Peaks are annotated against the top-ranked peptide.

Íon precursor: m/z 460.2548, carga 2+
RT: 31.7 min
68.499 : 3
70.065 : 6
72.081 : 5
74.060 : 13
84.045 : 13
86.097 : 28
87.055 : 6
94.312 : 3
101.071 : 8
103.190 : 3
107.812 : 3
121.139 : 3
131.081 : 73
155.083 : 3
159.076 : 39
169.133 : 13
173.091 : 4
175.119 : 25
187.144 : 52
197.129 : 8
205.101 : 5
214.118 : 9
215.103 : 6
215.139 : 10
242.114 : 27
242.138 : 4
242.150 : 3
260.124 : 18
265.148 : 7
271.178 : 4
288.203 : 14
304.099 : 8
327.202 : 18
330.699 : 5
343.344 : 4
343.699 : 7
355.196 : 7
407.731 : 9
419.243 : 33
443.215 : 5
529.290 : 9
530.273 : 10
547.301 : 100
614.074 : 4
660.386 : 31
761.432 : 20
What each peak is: 175.119 y(1), 288.203 y(2), 419.243 y(3), 547.301 y(4), 660.386 y(5), 330.699 y(5)++, 761.432 y(6), 159.076 b(2), 260.124 b(3), 271.178 y(2)-NH3, 529.290 y(4)-H2O, 530.273 y(4)-NH3, 407.731 y(7)-H2O++, 242.114 b(3)-H2O, 355.196 b(4)-H2O, 131.081 a(2), 155.083 internal AT-H2O, 173.091 internal AT, 187.144 internal TI-CO, 197.129 internal TI-H2O, 215.139 internal TI, 242.150 internal IQ, 74.060 Imm-T, 84.045 Imm-Q-NH3, 86.097 Imm-L/I, 101.071 Imm-Q
Candidate sequences: {"SATIQMIR": "99%"}
Modifications: none; Chemical formula: C38H70N12O12S; Matched intensity: 82%; Source protein: Uncharacterized protein (SAMN05192540_2760, A0A1H4R4H2); Position in protein: 122-129

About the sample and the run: Derived from Maribacter sp. MAR_2009_72. Sample details: strain: MAR_2009_72 (DSM 29384); material: cells; medium: HaHa_100V with 0.3 g/L casamino acids; treatment: galactose; dose: 2 g/L; time: harvest at OD600 0.25. Proteins were cut into peptides with trypsin. Acquisition details: instrument Q Exactive HF, fragmentation HCD.